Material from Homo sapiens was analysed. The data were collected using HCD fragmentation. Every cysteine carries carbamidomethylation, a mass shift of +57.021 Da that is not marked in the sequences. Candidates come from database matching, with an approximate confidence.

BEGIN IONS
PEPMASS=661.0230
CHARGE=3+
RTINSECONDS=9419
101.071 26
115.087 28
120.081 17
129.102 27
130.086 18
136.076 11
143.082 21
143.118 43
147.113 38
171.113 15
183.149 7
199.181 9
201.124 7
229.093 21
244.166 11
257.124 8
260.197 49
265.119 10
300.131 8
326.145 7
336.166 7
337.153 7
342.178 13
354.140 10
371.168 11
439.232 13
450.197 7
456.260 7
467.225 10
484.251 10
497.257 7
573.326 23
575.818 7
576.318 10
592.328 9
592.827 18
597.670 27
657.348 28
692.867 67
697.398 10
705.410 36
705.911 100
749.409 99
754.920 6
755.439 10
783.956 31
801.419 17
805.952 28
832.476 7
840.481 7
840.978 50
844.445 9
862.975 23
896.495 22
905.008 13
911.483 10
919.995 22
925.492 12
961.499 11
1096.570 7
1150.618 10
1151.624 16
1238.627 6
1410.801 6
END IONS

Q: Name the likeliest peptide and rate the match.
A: AANNLLAGLRGEPMPSELK
Assignment confidence: 0.99
Close rivals: none in contention

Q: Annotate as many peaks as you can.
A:
115.087  a2
129.102  y1-H2O
130.086  y1-NH3
143.082  b2
143.118  internal-GL-CO
147.113  y1
171.113  internal-GL
229.093  internal-NN
257.124  b3
260.197  y2
300.131  internal-ANN
342.178  internal-NNL
354.140  b4-NH3
371.168  b4
456.260  a5
467.225  b5-NH3
484.251  b5
573.326  y5
657.348  y12++
692.867  y13++
749.409  y14++
801.419  y7
805.952  y15++
862.975  y16++
911.483  y17-NH3++
919.995  y17++

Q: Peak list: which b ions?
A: b2, b3, b4 and b5.

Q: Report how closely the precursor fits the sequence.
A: m/z (calc) = 661.0227; error = +0.5 ppm.

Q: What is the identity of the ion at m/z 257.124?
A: The peak at m/z 257.124 belongs to b3, i.e. the first 3 residues (AAN), charge 1+.

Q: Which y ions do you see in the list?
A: y1, y2, y5, y7, y12, y13, y14, y15, y16 and y17.